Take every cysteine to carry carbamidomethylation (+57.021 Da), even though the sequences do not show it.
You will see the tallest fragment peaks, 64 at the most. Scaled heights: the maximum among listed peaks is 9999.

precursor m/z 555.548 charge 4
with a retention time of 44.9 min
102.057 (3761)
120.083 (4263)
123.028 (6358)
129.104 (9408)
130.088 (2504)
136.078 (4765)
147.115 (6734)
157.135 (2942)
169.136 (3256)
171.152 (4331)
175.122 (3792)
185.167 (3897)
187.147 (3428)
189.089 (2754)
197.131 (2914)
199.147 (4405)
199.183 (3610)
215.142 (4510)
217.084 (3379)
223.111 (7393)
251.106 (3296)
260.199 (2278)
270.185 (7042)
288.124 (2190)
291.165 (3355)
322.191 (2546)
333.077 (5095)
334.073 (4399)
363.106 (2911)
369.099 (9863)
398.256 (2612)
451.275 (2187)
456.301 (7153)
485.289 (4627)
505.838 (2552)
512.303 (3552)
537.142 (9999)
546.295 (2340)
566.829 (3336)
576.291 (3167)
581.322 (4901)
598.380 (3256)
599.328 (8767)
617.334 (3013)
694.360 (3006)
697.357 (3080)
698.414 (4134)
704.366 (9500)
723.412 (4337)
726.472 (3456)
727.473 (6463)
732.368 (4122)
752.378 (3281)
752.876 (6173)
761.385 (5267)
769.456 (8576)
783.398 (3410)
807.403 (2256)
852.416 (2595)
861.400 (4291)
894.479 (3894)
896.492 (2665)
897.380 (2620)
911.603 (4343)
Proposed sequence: RAGINSVQELTDKSEAEMIK 0.90
Modified residues: none | Backbone bonds with an ion: 9 of 19 | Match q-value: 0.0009 | Neutral mass: 2218.163 Da | Residues whose order the peaks leave open: R1-I4, E9-L10, T11-K13, S14-M18
Fragment matches: 147.115 [y1] | 260.199 [y2] | 807.403 [y7] | 576.291 [y10 2+] | 697.357 [y12 2+] | 761.385 [y13 2+] | 398.256 [b4] | 512.303 [b5] | 599.328 [b6] | 129.104 [y1-H2O] | 130.088 [y1-NH3] | 752.378 [y13-H2O 2+] | 752.876 [y13-NH3 2+] | 581.322 [b6-H2O] | 291.165 [b6-H2O 2+] | 288.124 [internal SEA] | 102.057 [immonium E]

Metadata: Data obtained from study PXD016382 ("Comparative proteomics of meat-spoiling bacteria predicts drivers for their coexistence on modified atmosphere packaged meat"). Sample details: material: bacterial cells; medium: meat simulation medium; time: exponential growth phase. Proteins were subjected to digestion with trypsin. Recorded with HCD fragmentation (instrument: Q Exactive HF-X).